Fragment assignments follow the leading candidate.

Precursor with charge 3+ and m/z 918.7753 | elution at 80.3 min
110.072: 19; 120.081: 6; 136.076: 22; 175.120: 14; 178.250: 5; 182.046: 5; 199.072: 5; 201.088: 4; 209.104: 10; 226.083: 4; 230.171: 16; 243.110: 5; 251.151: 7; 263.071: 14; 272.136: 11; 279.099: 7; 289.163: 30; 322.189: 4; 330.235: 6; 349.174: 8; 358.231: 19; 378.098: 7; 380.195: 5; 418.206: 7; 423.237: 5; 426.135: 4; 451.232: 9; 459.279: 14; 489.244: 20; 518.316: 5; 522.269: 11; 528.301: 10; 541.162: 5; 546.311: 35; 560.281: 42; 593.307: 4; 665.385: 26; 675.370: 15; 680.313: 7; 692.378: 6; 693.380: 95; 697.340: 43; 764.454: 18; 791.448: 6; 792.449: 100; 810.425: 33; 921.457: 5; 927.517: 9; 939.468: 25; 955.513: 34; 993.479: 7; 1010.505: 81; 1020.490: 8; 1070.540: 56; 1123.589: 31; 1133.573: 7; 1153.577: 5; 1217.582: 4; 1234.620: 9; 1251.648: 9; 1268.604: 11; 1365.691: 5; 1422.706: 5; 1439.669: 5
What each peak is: [(110.072, "imm H"), (120.081, "imm F"), (136.076, "imm Y"), (175.120, "y1"), (201.088, "internal-AE"), (209.104, "internal-HA"), (230.171, "cleaved tag"), (243.110, "internal-NQ"), (251.151, "internal-LH"), (263.071, "internal-DM[Oxidation]"), (272.136, "y2-NH3"), (279.099, "internal-YD"), (289.163, "y2"), (322.189, "internal-LHA"), (330.235, "a1"), (349.174, "y6²⁺"), (358.231, "b1"), (378.098, "internal-DM[Oxidation]D"), (380.195, "internal-ELH"), (418.206, "y3"), (426.135, "internal-YDM[Oxidation]"), (451.232, "internal-AELH"), (459.279, "b2"), (489.244, "y4"), (518.316, "a3"), (528.301, "b3-H2O"), (541.162, "internal-YDM[Oxidation]D"), (546.311, "b3"), (560.281, "y5"), (665.385, "a4"), (675.370, "b4-H2O"), (680.313, "y6-NH3"), (693.380, "b4"), (697.340, "y6"), (764.454, "a5"), (792.449, "b5"), (810.425, "y7"), (921.457, "y8-H2O"), (927.517, "a6"), (939.468, "y8"), (955.513, "b6"), (993.479, "y9-NH3"), (1010.505, "y9"), (1070.540, "b7"), (1123.589, "y10"), (1153.577, "b8-CH4SO"), (1217.582, "b8"), (1234.620, "y11-NH3"), (1251.648, "y11"), (1268.604, "b9-CH4SO"), (1365.691, "y12"), (1422.706, "y13"), (1439.669, "b11-CH4SO")]
Putative peptide: [TMT6plex]-QTSFVYDM[Oxidation]DGNQIAELHAAENR
Assignment confidence: 0.99
Calculated mass: 2753.2918 Da | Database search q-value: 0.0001 | Protein: Penicillin-binding protein 1A (Dhaf_0235, B8G0N4) | Position in protein: 64-85 | Species: Desulfitobacterium hafniense | Observed mass: 2753.304 Da | Residues the ladder does not order: none

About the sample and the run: Species: Desulfitobacterium hafniense DCB-2. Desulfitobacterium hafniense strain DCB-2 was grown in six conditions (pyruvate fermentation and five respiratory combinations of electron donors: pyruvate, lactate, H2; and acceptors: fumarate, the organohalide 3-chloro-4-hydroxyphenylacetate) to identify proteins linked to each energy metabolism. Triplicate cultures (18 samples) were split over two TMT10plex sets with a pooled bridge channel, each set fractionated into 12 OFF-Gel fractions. The sample: strain: DCB-2; material: cells; extract: OFF-Gel peptide fraction; fraction: 01. The peptides result from digestion with trypsin. Fragment spectra were generated by HCD and measured on Orbitrap Fusion Lumos.